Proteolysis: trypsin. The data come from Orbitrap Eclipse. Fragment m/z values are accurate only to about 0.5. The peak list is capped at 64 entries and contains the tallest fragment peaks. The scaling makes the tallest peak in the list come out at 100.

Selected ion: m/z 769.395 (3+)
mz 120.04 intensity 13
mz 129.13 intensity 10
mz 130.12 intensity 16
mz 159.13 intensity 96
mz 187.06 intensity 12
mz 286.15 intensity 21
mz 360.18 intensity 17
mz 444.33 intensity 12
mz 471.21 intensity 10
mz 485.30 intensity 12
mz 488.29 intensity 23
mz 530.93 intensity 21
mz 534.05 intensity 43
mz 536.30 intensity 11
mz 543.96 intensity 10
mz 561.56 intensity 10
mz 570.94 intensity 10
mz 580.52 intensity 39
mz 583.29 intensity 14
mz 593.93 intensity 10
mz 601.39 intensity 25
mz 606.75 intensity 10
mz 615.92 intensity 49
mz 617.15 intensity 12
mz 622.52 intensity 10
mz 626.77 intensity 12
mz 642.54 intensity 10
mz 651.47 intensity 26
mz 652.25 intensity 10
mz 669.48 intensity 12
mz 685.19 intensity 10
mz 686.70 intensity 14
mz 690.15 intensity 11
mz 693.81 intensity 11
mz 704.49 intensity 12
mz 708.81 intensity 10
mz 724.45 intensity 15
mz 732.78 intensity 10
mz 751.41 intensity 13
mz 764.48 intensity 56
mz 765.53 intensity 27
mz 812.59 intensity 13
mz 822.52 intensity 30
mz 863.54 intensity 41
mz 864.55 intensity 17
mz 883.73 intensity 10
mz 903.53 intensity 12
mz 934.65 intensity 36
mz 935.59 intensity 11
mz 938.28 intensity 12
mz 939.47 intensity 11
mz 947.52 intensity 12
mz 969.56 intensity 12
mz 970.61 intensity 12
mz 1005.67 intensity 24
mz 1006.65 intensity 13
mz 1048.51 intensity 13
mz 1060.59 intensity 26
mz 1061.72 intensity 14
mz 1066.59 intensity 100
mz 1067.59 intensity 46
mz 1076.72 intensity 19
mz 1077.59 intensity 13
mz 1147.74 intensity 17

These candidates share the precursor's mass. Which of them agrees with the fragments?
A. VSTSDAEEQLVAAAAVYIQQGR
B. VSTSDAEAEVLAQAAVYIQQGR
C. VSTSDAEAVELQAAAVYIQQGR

A, that is, VSTSDAEEQLVAAAAVYIQQGR. In terms of matched b and y ions, the counts are 14 for A, 12 for B and 12 for C.

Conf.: near certain, 99%
Fragment annotation:
mz,ion
159.13,a2+
360.18,y3+
488.29,y4+
580.52,b11++
601.39,y5+
615.92,b12++
642.54,b13-H2O++
651.47,b13++
764.48,y6+
765.53,y6+ M+1
863.54,y7+
864.55,y7+ M+1
934.65,y8+
935.59,y8+ M+1
947.52,b9+
1005.67,y9+
1006.65,y9+ M+1
1060.59,b10+ or y20++
1066.59,b21++
1076.72,y10+
1077.59,y10+ M+1
1147.74,y11+